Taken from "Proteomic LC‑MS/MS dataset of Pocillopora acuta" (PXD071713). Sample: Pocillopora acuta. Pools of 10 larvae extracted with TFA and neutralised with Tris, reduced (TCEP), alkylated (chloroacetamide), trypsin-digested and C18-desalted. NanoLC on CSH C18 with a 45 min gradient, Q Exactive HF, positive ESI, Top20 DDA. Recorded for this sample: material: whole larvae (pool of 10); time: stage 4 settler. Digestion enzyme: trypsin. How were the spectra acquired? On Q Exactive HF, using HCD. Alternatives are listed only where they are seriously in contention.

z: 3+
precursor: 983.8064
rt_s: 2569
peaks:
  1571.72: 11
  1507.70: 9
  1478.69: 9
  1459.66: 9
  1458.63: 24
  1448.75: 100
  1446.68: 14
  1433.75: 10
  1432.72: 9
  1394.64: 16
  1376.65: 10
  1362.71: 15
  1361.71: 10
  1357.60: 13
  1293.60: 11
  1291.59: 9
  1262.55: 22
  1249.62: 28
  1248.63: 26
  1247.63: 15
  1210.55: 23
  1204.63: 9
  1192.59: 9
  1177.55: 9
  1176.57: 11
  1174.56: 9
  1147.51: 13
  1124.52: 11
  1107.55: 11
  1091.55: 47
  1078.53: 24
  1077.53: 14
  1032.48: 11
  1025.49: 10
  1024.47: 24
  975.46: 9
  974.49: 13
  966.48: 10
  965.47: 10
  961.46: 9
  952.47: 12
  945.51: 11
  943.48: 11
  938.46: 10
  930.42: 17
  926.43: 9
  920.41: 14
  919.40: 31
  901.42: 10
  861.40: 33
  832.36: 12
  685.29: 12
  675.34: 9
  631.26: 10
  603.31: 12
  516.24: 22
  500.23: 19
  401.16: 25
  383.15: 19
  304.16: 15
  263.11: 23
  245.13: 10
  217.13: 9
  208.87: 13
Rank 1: VGFEGIVGGDDKTDIALDDISFSAGC[+57.0215]YK
ID confidence: fairly confident
Mods: carbamidomethylation on C26; Formula: C129H197N31O46S; Error: +7.6 ppm; Bonds covered: 13 of 27; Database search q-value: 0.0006; From protein: MAM domain-containing protein (pdam_00005078, A0A3M6T6D4); Order not shown by the fragments: V1-F3, E4-I6, G8-D11, T13-I15, A16-L17, A24-K28
Labelled peaks: {"304.16": "b3", "603.31": "b6", "685.29": "y6", "832.36": "y7", "919.40": "y8", "952.47": "y17(2+)", "1032.48": "y9", "1124.52": "y21(2+)", "1147.51": "y10", "1174.56": "b12", "1176.57": "b23(2+)", "1262.55": "y11", "1357.60": "y12-H2O", "1446.68": "y13"}